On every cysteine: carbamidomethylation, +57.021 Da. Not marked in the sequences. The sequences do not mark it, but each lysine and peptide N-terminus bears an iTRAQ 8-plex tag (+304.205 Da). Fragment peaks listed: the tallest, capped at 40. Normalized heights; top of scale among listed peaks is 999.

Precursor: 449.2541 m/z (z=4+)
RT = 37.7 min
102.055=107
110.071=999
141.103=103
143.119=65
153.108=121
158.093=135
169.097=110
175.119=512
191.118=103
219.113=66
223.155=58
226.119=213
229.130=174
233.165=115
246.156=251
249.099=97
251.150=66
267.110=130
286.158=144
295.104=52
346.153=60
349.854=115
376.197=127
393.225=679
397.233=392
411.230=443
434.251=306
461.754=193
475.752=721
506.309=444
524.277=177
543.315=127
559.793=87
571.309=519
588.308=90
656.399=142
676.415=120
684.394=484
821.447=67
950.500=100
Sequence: EHLHEPAGLLFAR
Confidence: confident, 99%
Chemical formula: C75[13C]7H128N23[15N]O21 | Monoisotopic mass: 1792.9891 Da | Precursor mass error: -1.0 ppm | Matched intensity: 89% | Bonds covered: 12 of 12 | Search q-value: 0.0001 | Precursor neutral mass: 1792.987 Da | Order taken from the database: none
Identified fragments: 110.07 [immonium H], 475.75 [b5²⁺], 393.23 [y3], 571.31 [b2], 175.12 [y1], 684.39 [b3], 506.31 [y4], 411.23 [b4²⁺], 434.25 [b1], 246.16 [y2], 226.12 [PAG internal], 524.28 [b6²⁺], 229.13 [y2-NH3], 286.16 [b2²⁺], 656.40 [a3], 158.09 [y1-NH3], 267.11 [HE internal], 376.20 [y3-NH3], 543.32 [a2], 676.42 [y6], 349.85 [b6³⁺], 169.10 [PA internal], 102.06 [immonium E], 141.10 [PA-CO internal], 191.12 [FA-CO internal], 950.50 [b5], 249.10 [HE-H2O internal], 588.31 [b8²⁺], 559.79 [b7²⁺], 821.45 [b4], 251.15 [HL internal], 219.11 [FA internal], 223.16 [HL-CO internal]

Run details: The origin of the sample is Capra hircus. Sample details: strain: Anhui white goat; material: ovary; itraq mix: prepubertal and pubertal ovaries. Digestion enzyme: trypsin. Note that the instrument was Q Exactive HF.